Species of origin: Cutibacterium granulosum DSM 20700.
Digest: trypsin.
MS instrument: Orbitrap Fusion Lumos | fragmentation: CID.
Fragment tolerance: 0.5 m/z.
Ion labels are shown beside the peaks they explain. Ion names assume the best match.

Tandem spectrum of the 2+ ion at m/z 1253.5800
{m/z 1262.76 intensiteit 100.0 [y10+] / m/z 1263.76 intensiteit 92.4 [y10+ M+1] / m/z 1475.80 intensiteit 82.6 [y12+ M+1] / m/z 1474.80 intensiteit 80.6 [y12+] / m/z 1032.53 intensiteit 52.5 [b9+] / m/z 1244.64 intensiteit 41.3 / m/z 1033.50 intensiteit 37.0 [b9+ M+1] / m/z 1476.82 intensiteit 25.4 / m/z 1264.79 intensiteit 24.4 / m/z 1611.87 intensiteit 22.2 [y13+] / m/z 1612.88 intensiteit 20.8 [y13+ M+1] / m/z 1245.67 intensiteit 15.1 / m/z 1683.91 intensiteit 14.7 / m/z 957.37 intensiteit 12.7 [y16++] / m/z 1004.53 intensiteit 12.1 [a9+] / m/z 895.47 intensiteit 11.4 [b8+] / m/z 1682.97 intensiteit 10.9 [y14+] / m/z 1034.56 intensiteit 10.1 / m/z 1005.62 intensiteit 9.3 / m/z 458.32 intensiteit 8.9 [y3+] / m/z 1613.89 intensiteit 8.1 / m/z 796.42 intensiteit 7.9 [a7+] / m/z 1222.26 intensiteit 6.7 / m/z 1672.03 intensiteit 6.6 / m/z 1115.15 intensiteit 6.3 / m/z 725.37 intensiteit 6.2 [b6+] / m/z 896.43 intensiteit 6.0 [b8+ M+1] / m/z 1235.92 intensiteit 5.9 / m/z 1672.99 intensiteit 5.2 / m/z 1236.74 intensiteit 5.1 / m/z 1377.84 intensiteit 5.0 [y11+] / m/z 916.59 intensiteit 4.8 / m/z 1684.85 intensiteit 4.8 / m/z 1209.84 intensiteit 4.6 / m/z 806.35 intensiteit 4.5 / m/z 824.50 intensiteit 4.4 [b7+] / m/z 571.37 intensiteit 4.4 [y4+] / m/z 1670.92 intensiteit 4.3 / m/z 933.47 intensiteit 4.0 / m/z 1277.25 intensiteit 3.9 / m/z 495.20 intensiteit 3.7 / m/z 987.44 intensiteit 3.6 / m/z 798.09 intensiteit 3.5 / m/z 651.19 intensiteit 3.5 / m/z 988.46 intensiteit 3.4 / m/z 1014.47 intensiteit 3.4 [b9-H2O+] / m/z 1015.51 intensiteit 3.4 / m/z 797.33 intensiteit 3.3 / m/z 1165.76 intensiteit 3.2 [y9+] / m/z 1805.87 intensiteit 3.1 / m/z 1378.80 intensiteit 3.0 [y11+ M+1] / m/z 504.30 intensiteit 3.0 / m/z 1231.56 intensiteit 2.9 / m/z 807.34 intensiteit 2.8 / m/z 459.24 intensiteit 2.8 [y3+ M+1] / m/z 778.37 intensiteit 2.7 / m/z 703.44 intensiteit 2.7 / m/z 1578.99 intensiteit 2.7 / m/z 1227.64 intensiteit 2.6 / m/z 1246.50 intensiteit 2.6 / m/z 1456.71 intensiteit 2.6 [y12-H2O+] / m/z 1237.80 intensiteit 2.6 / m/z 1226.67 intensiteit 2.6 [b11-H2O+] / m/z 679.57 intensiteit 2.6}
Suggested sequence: VYESDMVAHPDPSTFQMLPWR, 0.99
Chemical formula: C113H164N28O33S2
Calculated monoisotopic mass: 2505.1457 Da
Bond coverage: 10 of 20
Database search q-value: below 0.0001
Protein match: Glutamine synthetase (L860_08205, A0A9X5LTL6)
Location: 51-71
Measured neutral mass: 2505.145 Da